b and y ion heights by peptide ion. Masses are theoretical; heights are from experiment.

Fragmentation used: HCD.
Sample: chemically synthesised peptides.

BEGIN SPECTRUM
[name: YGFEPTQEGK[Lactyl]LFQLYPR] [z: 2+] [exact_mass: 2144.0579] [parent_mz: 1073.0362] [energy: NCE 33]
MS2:
  175.119	434 "y1"
  221.092	323 "b2"
  272.172	582 "y2"
  368.160	257 "b3"
  435.235	318 "y3"
  497.203	104 "b4"
  548.319	255 "y4"
  676.378	338 "y5"
  823.362	100 "b7"
  823.446	480 "y6"
  824.938	305 "y13++"
  936.530	490 "y7"
  1136.646	221 "y8"
  1193.668	898 "y9"
  1322.710	581 "y10"
  1450.769	252 "y11"
  1551.817	237 "y12"
  1648.869	1000 "y13"
END SPECTRUM

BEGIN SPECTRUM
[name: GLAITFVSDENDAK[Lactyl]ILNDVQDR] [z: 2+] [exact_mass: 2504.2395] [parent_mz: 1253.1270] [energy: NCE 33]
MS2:
  171.113	352 "b2"
  175.119	427 "y1"
  242.150	778 "b3"
  290.146	146 "y2"
  355.234	84 "b4"
  418.204	274 "y3"
  456.282	127 "b5"
  517.273	593 "y4"
  603.350	93 "b6"
  632.300	253 "y5"
  702.419	70 "b7"
  746.343	582 "y6"
  859.427	1000 "y7"
  902.421	21 "y15++"
  972.511	665 "y8"
  1172.627	307 "y9"
  1243.664	483 "y10"
  1358.691	179 "y11"
  1472.734	305 "y12"
  1601.777	232 "y13"
  1716.803	189 "y14"
  1803.836	633 "y15"
  1902.904	195 "y16"
END SPECTRUM

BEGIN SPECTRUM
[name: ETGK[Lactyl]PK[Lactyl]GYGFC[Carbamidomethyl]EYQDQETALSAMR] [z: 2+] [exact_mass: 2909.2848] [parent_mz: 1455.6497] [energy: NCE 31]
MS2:
  175.119	581 "y1"
  231.098	67 "b2"
  288.119	87 "b3"
  306.159	409 "y2"
  377.197	294 "y3"
  464.229	1000 "y4"
  488.235	516 "b4"
  577.313	537 "y5"
  585.288	217 "b5"
  648.350	605 "y6"
  749.397	249 "y7"
  785.404	296 "b6"
  842.425	190 "b7"
  878.440	266 "y8"
  1005.489	245 "b8"
  1006.499	346 "y9"
  1121.526	607 "y10"
  1212.036	22 "y20++"
  1249.584	710 "y11"
  1369.609	36 "b11"
  1412.647	249 "y12"
  1541.690	72 "y13"
  1905.811	30 "y16"
END SPECTRUM

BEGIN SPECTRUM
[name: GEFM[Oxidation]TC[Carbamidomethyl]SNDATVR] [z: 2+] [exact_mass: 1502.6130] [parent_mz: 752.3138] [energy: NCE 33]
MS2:
  175.119	1000 "y1"
  187.071	115 "b2"
  334.140	141 "b3"
  375.235	105 "y3"
  446.272	179 "y4"
END SPECTRUM

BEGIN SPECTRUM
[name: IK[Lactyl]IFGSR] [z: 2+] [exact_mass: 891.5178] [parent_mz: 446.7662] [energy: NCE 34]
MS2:
  175.119	112 "y1"
  262.151	22 "y2"
  314.207	226 "b2"
  319.172	104 "y3"
  390.224	21 "y6++"
  427.292	18 "b3"
  466.241	494 "y4"
  579.325	1000 "y5"
  779.441	541 "y6"
END SPECTRUM

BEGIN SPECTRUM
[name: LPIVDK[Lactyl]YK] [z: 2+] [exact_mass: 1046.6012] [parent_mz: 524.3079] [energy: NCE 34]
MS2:
  147.113	177 "y1"
  211.144	453 "b2"
  310.176	70 "y2"
  324.228	20 "b3"
  467.766	516 "y7++"
  510.292	163 "y3"
  625.319	277 "y4"
  724.388	1000 "y5"
  837.472	528 "y6"
  934.524	229 "y7"
END SPECTRUM

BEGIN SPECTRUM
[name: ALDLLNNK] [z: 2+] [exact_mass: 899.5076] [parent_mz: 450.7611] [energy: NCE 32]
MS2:
  147.113	126 "y1"
  185.128	484 "b2"
  261.156	153 "y2"
  300.155	334 "b3"
  301.187	16 "y5++"
  358.701	13 "y6++"
  375.199	288 "y3"
  413.239	43 "b4"
  488.283	344 "y4"
  526.324	12 "b5"
  601.367	341 "y5"
  640.366	96 "b6"
  716.394	1000 "y6"
  829.478	47 "y7"
END SPECTRUM

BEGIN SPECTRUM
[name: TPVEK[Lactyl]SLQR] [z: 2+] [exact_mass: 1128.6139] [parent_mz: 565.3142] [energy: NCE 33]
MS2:
  175.119	1000 "y1"
  199.108	179 "b2"
  298.176	116 "b3"
  303.178	84 "y2"
  314.171	62 "b5++"
  414.229	41 "b7++"
  416.262	41 "y3"
  427.219	81 "b4"
  503.294	192 "y4"
  514.790	45 "y8++"
  703.410	173 "y5"
  832.452	298 "y6"
  931.521	151 "y7"
END SPECTRUM

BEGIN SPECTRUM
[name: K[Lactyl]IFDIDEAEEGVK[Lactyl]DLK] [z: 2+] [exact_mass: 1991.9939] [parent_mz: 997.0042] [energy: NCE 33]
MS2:
  147.113	119 "y1"
  260.197	264 "y2"
  314.207	1000 "b2"
  375.224	269 "y3"
  461.276	330 "b3"
  575.340	739 "y4"
  576.303	615 "b4"
  674.408	92 "y5"
  689.387	66 "b5"
  731.430	665 "y6"
  860.472	411 "y7"
  989.515	334 "y8"
  1060.552	480 "y9"
  1133.536	37 "b9"
  1189.595	270 "y10"
  1304.622	835 "y11"
  1417.706	265 "y12"
  1532.733	332 "y13"
  1679.801	513 "y14"
  1792.885	36 "y15"
END SPECTRUM

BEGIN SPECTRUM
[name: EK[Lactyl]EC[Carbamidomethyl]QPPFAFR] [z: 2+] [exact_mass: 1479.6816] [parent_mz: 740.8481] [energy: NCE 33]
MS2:
  175.119	124 "y1"
  319.176	13 "y5++"
  322.187	66 "y2"
  330.166	152 "b2"
  367.703	46 "y6++"
  393.224	74 "y3"
  459.209	59 "b3"
  540.293	29 "y4"
  637.346	149 "y5"
  734.398	1000 "y6"
  862.457	131 "y7"
END SPECTRUM